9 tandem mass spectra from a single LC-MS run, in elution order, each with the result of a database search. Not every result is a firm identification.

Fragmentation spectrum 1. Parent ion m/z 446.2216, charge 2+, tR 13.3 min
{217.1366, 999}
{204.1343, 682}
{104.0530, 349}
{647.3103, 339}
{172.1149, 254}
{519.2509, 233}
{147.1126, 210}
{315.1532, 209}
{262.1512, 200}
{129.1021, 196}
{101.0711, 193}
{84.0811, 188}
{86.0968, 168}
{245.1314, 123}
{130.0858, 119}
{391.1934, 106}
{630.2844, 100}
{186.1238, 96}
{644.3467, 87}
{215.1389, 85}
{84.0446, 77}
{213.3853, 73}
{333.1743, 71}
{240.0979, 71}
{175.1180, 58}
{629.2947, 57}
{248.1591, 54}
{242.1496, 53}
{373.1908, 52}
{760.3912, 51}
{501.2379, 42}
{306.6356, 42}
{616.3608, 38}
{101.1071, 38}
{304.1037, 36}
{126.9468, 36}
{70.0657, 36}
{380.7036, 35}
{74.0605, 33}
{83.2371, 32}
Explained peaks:
217.1366  a2+
104.0530  immonium M
647.3103  y5+
519.2509  y4+
315.1532  y5-H2O++
262.1512  y2+
101.0711  immonium Q
86.0968  immonium L/I
245.1314  b2+
391.1934  y3+
630.2844  b5+
84.0446  immonium E-H2O
175.1180  y1+
629.2947  y5-H2O+
242.1496  internal LQ
373.1908  b3+
760.3912  y6+
501.2379  y4-H2O+
380.7036  y6++
Possible sequences:
1. MLQQESR, probability 0.99
PTMs: none
Bond coverage: 6 of 6

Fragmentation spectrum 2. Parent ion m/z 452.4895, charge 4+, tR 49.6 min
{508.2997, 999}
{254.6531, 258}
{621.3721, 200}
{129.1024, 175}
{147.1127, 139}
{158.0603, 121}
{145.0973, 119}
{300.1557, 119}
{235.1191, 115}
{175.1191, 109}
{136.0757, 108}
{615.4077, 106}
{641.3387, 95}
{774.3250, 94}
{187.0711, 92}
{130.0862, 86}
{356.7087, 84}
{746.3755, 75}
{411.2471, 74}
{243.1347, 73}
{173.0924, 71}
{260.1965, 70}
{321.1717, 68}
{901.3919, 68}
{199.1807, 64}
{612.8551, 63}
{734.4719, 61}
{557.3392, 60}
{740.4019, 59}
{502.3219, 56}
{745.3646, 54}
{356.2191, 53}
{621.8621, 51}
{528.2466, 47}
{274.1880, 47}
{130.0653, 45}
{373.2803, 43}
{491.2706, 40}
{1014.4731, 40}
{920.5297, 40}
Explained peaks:
508.2997  y4+
254.6531  y4++
145.0973  a2+
300.1557  internal ELG
235.1191  internal PH
175.1191  y1+
774.3250  b7+
187.0711  internal GE
411.2471  y3+
243.1347  internal EL
173.0924  b2+
734.4719  y6+
356.2191  internal ELI
274.1880  y2+
491.2706  y4-NH3+
920.5297  y8+
Possible sequences:
1. ATNDKDELGELIPHVR, probability 0.99
PTMs: none
Bond coverage: 8 of 15

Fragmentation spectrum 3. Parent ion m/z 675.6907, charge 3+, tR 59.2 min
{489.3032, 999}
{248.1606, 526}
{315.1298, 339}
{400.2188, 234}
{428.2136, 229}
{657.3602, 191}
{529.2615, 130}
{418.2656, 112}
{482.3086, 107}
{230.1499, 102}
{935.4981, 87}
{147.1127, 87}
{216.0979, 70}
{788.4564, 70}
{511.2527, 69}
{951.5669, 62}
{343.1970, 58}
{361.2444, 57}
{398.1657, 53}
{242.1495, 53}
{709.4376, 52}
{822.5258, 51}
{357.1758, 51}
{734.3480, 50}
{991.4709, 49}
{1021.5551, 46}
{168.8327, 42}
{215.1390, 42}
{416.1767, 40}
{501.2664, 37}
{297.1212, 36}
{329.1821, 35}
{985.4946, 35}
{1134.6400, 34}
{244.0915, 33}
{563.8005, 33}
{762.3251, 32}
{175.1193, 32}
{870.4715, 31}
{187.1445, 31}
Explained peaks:
230.1499  b2+
147.1127  y1+
788.4564  y8+
734.3480  y14-NH3++
991.4709  b9+
Possible sequences:
1. TKPITGDYDVFGDGTVVIK, probability 0.60

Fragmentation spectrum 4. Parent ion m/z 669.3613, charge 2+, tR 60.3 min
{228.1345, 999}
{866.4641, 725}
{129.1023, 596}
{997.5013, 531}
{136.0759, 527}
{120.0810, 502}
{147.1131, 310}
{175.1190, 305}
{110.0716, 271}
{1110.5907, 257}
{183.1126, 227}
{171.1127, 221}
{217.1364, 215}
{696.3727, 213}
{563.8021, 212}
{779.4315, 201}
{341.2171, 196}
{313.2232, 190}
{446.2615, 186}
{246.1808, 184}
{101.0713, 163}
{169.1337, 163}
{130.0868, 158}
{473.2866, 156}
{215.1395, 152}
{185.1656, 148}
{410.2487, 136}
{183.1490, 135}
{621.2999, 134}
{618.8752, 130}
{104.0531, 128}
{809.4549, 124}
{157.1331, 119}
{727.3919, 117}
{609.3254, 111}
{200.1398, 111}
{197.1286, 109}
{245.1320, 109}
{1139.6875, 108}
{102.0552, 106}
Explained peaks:
228.1345  b3+
866.4641  y8+
129.1023  y1-H2O+
997.5013  y9+
120.0810  immonium F
147.1131  y1+
1110.5907  y10+
171.1127  internal VA
217.1364  internal LM-CO
779.4315  y7+
341.2171  b4+
313.2232  a4+
446.2615  y4+
246.1808  y2+
101.0713  a2+
130.0868  y1-NH3+
104.0531  immonium M
200.1398  a3+
245.1320  internal LM
102.0552  immonium E
Possible sequences:
1. AGVLMSSFVAEVK, probability 0.99
PTMs: none
Bond coverage: 7 of 12

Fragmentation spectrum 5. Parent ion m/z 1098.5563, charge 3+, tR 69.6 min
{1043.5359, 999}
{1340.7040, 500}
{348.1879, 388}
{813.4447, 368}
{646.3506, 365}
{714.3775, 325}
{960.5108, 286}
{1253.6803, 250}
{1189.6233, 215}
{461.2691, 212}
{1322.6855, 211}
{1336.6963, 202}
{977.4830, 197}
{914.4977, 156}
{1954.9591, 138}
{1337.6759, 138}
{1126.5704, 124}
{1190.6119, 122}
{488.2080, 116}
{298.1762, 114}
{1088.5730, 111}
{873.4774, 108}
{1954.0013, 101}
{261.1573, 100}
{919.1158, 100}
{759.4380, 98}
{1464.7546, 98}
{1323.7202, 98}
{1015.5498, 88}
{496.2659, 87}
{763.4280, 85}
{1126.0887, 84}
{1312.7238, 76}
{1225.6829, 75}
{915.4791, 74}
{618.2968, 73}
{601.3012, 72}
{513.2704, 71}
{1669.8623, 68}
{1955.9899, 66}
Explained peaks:
1043.5359  b9+
1340.7040  b12+
348.1879  y3+
813.4447  b7+
646.3506  y6+
714.3775  b6+
960.5108  y9+
1253.6803  b11+
1189.6233  y11+
461.2691  y4+
1322.6855  b12-H2O+
1336.6963  y12+
977.4830  y18++
914.4977  b8+
1190.6119  y22++
488.2080  b4+
298.1762  internal PLS
1088.5730  y10+
873.4774  y8+
1954.0013  y18+
261.1573  y2+
759.4380  y7+
1464.7546  y13+
1015.5498  a9+
1126.0887  y21++
1225.6829  a11+
915.4791  b17++
601.3012  b5+
513.2704  b9-H2O++
Possible sequences:
1. RTDDLIVTEPLSPSTGFQFTQSNIGQISNK, probability 0.99
PTMs: none
Bond coverage: 19 of 29

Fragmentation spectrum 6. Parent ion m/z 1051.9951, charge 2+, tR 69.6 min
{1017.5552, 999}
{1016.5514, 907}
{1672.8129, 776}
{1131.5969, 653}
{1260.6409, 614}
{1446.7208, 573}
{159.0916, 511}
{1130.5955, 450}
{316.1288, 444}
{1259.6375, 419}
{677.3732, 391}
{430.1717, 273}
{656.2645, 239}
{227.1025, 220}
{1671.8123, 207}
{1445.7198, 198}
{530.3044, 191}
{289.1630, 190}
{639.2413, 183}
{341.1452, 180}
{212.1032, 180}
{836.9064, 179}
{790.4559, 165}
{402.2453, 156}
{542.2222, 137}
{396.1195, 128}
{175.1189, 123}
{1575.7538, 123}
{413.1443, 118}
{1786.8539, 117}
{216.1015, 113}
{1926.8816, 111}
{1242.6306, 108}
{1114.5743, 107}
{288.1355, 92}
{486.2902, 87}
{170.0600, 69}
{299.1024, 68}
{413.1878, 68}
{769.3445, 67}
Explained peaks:
175.1189  y1+
1926.8816  y18-H2O+
769.3445  y7+
Possible sequences:
1. SATIGSYANQDLIAYTSGDR, probability 0.60

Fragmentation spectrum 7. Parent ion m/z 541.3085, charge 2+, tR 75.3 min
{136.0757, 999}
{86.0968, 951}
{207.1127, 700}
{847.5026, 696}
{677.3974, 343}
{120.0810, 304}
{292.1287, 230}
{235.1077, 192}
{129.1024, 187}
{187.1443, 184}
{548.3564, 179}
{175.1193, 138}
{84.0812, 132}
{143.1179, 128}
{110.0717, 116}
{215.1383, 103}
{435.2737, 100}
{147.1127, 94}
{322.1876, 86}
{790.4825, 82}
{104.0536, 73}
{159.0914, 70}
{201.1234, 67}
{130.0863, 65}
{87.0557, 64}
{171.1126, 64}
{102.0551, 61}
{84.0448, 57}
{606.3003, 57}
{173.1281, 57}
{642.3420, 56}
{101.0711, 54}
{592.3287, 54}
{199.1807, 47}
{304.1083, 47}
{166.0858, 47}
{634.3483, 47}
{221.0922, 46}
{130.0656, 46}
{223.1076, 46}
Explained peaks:
136.0757  immonium Y
86.0968  immonium L/I
207.1127  a2+
847.5026  y7+
677.3974  y5+
120.0810  immonium F
292.1287  b3+
235.1077  b2+
548.3564  y4+
175.1193  y1+
143.1179  internal GL-CO
435.2737  y3+
322.1876  y2+
790.4825  y6+
171.1126  internal GL
102.0551  immonium E
84.0448  immonium E-H2O
221.0922  internal YG
Possible sequences:
1. AYGLELLFR, probability 0.99
PTMs: none
Bond coverage: 7 of 8

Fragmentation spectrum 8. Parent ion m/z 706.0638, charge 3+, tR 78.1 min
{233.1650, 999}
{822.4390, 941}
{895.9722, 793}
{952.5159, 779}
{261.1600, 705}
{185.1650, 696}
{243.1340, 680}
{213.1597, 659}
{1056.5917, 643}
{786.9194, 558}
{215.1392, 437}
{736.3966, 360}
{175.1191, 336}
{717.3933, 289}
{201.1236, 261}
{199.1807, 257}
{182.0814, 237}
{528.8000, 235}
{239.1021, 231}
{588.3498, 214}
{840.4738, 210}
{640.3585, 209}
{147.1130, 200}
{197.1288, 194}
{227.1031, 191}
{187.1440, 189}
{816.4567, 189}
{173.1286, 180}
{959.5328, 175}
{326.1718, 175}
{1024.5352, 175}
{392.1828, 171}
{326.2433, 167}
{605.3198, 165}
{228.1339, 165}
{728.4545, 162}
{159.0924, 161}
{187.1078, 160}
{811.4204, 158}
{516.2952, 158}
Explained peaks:
233.1650  internal LF-CO
822.4390  y15++
895.9722  y16++
952.5159  y17++
261.1600  internal LF
185.1650  a2+
213.1597  b2+
786.9194  y14++
736.3966  y13++
175.1191  y1+
840.4738  b16-H2O++
326.2433  b3+
228.1339  internal NI
516.2952  y4+
Possible sequences:
1. LVLFATGMGNIRDVIPFPR, probability 0.90
PTMs: none
Bond coverage: 7 of 18

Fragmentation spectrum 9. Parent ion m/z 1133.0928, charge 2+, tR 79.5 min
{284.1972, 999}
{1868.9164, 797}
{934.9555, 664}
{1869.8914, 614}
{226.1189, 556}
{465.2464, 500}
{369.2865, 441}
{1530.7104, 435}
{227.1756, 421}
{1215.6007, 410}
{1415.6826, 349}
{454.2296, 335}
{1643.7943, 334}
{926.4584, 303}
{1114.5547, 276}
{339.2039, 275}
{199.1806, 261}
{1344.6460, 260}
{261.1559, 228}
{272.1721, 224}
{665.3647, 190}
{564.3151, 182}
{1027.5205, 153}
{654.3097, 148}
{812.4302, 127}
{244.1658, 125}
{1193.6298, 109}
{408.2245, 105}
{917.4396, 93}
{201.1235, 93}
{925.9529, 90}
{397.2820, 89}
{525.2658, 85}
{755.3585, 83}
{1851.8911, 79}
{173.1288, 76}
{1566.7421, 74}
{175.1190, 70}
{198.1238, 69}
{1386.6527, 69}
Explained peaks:
284.1972  b3+
1868.9164  y18+
934.9555  y18++
226.1189  internal PQ
465.2464  y5+
369.2865  a4+
1530.7104  y15+
227.1756  b2+
1215.6007  y12+
1415.6826  y14+
454.2296  internal PQLD
1643.7943  y16+
1114.5547  y11+
339.2039  internal IPQ
199.1806  a2+
1344.6460  y13+
261.1559  y3+
665.3647  y7+
564.3151  y6+
1027.5205  y10+
654.3097  internal PQLDAE
812.4302  y8+
408.2245  y4+
201.1235  internal TV
925.9529  y18-H2O++
397.2820  b4+
525.2658  internal PQLDA
1851.8911  y18-NH3+
173.1288  internal TV-CO
198.1238  internal PQ-CO
Possible sequences:
1. LLGIPQLDAETSTNFTVGFGGK, probability 0.99
PTMs: none
Bond coverage: 16 of 21

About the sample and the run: Material from Maribacter sp. MAR_2009_72 was analysed. The study asks how particle-associated Maribacter strains degrade laminarin without a canonical polysaccharide utilization locus. Maribacter sp. MAR_2009_72 was grown on limiting casamino acids alone or with added laminarin, glucose or galactose, in triplicate cultures, and whole-cell proteomes were compared. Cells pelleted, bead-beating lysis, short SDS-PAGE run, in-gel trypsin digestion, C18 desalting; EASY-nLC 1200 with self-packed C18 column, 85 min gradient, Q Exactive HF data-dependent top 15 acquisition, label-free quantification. Recorded for this sample: strain: MAR_2009_72 (DSM 29384); material: cells; medium: HaHa_100V with 0.3 g/L casamino acids; treatment: galactose; dose: 2 g/L; time: harvest at OD600 0.25. Protease: trypsin. Tandem mass spectra were obtained on Q Exactive HF by means of HCD fragmentation.